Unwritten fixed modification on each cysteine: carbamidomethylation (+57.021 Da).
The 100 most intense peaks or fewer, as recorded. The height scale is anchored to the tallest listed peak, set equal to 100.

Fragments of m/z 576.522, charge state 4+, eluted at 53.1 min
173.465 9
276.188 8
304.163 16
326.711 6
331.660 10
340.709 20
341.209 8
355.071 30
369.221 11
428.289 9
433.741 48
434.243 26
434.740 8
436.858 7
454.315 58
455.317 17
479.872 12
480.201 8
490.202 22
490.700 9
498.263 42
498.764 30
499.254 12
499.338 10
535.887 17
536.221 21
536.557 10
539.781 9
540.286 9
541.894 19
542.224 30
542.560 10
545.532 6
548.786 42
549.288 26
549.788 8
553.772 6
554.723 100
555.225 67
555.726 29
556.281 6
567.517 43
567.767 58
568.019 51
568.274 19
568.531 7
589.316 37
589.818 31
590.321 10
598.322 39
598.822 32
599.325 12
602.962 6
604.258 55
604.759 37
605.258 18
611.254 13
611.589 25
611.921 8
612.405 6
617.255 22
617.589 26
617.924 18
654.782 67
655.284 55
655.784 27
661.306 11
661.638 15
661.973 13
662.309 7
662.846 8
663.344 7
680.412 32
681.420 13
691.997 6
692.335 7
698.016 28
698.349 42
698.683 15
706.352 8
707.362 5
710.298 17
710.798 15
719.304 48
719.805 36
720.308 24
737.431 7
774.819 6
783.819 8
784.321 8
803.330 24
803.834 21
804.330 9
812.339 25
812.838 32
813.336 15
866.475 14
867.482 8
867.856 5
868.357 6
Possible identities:
- ARLLPEGEETVESDDDKDER | high
PTMs: none
Theoretical neutral mass: 2302.0561 Da
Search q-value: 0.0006
Species: Mus musculus
Precursor neutral mass: 2302.059 Da
Fragment assignments: 554.723 [y9++], 654.782 [y11++], 555.225 [y9++ isotope], 454.315 [b4], 655.284 [y11++ isotope], 604.258 [y10++], 719.304 [y12++], 433.741 [b8++], 498.263 [b9++], 548.786 [b10++], 598.322 [b11++], 589.316 [b11-H2O++], 604.759 [y10++ isotope], 719.805 [y12++ isotope], 680.412 [b6], 598.822 [b11++ isotope], 812.838 [y14++ isotope], 589.818 [b11-H2O++ isotope], 542.224 [y14+++ isotope], 498.764 [b9++ isotope], 555.726 [y9++ 2nd isotope], 655.784 [y11++ 2nd isotope], 434.243 [b8++ isotope], 617.589 [y16+++ isotope], 549.288 [b10++ isotope], 812.339 [y14++], 720.308 [y12++ 2nd isotope], 803.330 [y14-H2O++], 490.202 [y8++], 617.255 [y16+++], 803.834 [y14-H2O++ isotope], 340.709 [b6++], 541.894 [y14+++], 617.924 [y16+++ 2nd isotope], 605.258 [y10++ 2nd isotope], 710.298 [y12-H2O++], 455.317 [b4 isotope], 304.163 [y2], 813.336 [y14++ 2nd isotope], 710.798 [y12-H2O++ isotope], 866.475 [b8], 681.420 [b6 isotope], 599.325 [b11++ 2nd isotope], 479.872 [y12+++], 369.221 [b7++], 542.560 [y14+++ 2nd isotope], 590.321 [b11-H2O++ 2nd isotope], 331.660 [y5++], 539.781 [b10-H2O++], 490.700 [y8++ isotope], 804.330 [y14-H2O++ 2nd isotope], 540.286 [b10-H2O++ isotope], 783.819 [y13++], 276.188 [b5++], 341.209 [b6++ isotope], 434.740 [b8++ 2nd isotope], 867.482 [b8 isotope], 662.846 [b12++], 784.321 [y13++ isotope], 706.352 [b13++], 549.788 [b10++ 2nd isotope], 737.431 [b7], 436.858 [y11+++], 663.344 [b12++ isotope], 868.357 [y15-H2O++ isotope], 774.819 [y13-H2O++], 867.856 [y15-H2O++]

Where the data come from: The analysed material came from Mus musculus. Conditions of this sample: run type: fraction series; strain: C57BL/6; material: cerebellum; extract: synaptosome fraction; treatment: DSSO cross-linking; fraction: SCX fraction 17. Protein cleavage by trypsin. Which instrument and fragmentation? LTQ Orbitrap Elite and CID.